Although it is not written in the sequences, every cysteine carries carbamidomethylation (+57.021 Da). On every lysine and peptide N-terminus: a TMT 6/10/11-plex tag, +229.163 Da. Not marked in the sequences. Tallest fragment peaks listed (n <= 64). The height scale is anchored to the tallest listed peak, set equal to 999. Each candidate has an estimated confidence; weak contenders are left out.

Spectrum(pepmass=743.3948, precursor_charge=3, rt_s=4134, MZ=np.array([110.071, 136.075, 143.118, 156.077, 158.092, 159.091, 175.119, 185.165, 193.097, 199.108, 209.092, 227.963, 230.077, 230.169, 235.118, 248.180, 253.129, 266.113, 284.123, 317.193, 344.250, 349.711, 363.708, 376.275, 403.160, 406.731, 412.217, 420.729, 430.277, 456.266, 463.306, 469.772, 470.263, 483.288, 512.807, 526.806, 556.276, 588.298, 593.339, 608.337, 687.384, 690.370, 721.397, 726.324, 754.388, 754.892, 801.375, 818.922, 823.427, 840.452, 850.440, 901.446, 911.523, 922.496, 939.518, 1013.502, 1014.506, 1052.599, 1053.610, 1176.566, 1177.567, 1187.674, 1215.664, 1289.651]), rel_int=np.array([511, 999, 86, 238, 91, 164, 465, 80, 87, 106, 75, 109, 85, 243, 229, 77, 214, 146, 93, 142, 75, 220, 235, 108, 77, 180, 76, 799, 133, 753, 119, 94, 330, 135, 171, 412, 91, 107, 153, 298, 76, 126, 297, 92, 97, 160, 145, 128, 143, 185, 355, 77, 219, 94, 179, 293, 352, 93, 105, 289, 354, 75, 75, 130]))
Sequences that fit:
1. RNPENVLYYEQYIAAR - 99%
Mods: only the fixed ones; Molecular formula: C98[13C]4H155N26[15N]O29; Calculated mass: 2227.1589 Da; Cleavages seen: 11 of 15; Residues the ladder does not order: R1-E4
Annotation: 136.075 imm. Y; 158.092 y1-NH3; 175.119 y1; 230.169 cleaved tag; 317.193 y3; 363.708 b4++; 412.217 b5-NH3++; 420.729 b5++; 430.277 y4; 470.263 b6++; 483.288 b2-NH3; 526.806 b7++; 593.339 y5; 608.337 b8++; 721.397 y6; 754.388 b10++; 754.892 b10++ isotope; 823.427 b5-NH3; 840.452 b5; 850.440 y7; 911.523 a6; 922.496 b6-NH3; 939.518 b6; 1013.502 y8; 1014.506 y8 isotope; 1052.599 b7; 1053.610 b7 isotope; 1176.566 y9; 1177.567 y9 isotope; 1187.674 a8; 1215.664 b8; 1289.651 y10

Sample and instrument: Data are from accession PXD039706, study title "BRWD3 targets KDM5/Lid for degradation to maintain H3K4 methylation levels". Taxon: Drosophila melanogaster. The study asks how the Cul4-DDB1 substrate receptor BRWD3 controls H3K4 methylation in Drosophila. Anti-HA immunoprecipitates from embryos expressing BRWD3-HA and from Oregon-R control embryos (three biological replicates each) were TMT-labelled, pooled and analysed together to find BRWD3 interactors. Sample conditions: material: embryos; time: 18-24 h after egg laying; extract: anti-HA immunoprecipitation; mixed conditions: BRWD3-HA IP and Oregon-R control IP, 3 replicates each. Protease used: trypsin. Fragmentation: HCD; instrument: Orbitrap Fusion.